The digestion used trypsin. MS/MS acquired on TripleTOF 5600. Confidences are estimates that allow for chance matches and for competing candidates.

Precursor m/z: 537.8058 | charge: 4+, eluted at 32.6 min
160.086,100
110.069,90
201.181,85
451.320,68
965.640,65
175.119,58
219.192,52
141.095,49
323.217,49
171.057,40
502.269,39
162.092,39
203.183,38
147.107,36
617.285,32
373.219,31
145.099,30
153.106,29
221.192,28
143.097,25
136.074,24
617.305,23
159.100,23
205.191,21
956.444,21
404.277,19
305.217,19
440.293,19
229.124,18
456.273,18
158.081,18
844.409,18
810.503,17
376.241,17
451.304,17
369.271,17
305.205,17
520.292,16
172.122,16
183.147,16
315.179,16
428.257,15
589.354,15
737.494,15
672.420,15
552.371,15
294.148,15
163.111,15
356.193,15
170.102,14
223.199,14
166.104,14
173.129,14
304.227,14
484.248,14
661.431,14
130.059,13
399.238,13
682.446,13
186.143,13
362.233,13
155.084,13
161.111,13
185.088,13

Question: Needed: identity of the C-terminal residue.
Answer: That is arginine (R).

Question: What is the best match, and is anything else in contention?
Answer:
#1 [iTRAQ8plex]-K[iTRAQ8plex]LDPLENLDEPTR [firm, 99%]

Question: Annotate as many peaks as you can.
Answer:
- 175.119: y1
- 356.193: y3-NH3
- 373.219: y3
- 484.248: y4-H2O
- 502.269: y4
- 617.285: y5
- 844.409: y7
- 956.444: y8-NH3
- 965.640: b3

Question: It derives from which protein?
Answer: Zinc finger ZZ-type and EF-hand domain-containing protein 1 (Zzef1, Q5SSH7), residues 2415 to 2427.

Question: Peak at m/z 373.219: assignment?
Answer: m/z 373.219 represents y3, namely the last 3 residues (PTR), charge 1+.